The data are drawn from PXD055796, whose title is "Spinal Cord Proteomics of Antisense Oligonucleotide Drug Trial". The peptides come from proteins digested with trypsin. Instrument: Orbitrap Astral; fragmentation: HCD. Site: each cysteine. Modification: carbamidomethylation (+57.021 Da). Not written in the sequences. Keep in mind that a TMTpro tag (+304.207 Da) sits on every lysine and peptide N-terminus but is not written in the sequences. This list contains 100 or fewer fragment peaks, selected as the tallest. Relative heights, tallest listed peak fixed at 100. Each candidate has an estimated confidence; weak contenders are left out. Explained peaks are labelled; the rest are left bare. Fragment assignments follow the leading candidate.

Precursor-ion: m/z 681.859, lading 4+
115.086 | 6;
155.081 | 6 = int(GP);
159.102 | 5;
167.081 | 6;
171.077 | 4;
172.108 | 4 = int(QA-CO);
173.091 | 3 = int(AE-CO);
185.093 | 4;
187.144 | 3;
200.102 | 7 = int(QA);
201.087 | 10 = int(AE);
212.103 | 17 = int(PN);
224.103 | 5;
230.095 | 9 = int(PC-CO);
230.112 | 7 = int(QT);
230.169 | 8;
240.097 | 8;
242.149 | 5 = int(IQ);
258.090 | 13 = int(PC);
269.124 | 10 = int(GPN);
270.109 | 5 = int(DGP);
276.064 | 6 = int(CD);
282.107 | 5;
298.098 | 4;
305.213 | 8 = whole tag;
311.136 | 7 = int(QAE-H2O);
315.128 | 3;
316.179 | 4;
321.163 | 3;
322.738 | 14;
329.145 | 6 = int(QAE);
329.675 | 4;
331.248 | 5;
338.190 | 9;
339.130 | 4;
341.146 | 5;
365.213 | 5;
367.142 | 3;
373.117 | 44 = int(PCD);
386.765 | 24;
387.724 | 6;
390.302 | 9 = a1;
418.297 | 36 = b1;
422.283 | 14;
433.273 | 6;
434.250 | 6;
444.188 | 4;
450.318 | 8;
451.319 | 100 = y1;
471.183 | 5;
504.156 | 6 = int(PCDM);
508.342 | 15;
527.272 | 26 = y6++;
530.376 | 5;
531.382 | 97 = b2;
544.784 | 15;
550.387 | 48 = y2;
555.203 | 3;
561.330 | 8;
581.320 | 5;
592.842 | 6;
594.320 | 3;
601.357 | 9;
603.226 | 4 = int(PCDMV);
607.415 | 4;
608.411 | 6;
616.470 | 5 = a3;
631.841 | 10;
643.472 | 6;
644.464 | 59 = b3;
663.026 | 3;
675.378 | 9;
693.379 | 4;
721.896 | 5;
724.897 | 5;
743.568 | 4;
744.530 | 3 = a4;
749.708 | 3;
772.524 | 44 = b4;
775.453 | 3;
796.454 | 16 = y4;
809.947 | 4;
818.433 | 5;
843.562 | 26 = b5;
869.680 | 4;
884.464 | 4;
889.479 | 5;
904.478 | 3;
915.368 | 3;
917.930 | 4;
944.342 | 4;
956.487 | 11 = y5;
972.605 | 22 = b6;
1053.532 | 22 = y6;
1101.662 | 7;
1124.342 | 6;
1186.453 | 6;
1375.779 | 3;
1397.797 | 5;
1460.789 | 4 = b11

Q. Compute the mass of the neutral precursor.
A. With 1.00728 as the proton mass, (m/z − 1.00728) × 4 = 2723.407 Da.

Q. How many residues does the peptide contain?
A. 19 residues.

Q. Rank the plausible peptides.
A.
* LLIQAEQTSDGPNPCDMVK - 0.99

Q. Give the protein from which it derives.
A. Voltage-dependent calcium channel subunit alpha-2/delta-1 (CACNA2D1, P54289), residues 1030 to 1048.

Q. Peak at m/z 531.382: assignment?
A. Ion: b2. m/z: 531.382. Corresponds to the first 2 residues (LL), charge 1+.